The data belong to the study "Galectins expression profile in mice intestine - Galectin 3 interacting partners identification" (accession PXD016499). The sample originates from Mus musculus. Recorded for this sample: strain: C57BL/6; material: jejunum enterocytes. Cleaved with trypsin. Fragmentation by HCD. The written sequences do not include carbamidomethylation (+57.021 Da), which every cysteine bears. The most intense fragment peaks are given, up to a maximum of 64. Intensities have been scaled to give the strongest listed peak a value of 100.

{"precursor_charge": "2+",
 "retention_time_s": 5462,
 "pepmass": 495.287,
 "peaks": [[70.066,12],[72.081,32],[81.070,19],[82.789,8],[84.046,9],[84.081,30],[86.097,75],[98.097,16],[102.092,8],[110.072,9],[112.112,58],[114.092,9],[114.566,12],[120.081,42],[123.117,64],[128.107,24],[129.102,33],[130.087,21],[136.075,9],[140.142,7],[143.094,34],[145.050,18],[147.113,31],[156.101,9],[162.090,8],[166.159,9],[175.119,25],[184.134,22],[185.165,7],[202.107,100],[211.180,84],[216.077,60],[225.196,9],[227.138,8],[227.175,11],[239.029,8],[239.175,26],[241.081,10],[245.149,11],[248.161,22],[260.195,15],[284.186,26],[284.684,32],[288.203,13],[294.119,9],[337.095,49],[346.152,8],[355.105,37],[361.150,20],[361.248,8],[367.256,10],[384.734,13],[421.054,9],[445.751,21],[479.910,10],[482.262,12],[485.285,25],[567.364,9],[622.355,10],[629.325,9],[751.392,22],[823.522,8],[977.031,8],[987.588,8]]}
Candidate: [Delta:H(2)C(2)]-VLENFLTK 70%
Explained peaks:
ion	m/z
y1	147.113
y2	248.161
y3	361.248
y5	622.355
y6	751.392
b2	239.175
b4	482.262
b5	629.325
y1-H2O	129.102
y1-NH3	130.087
a1	98.097
a2	211.180
immonium V	72.081
immonium E-H2O	84.046
immonium K-NH3	84.081
immonium L/I	86.097
immonium F	120.081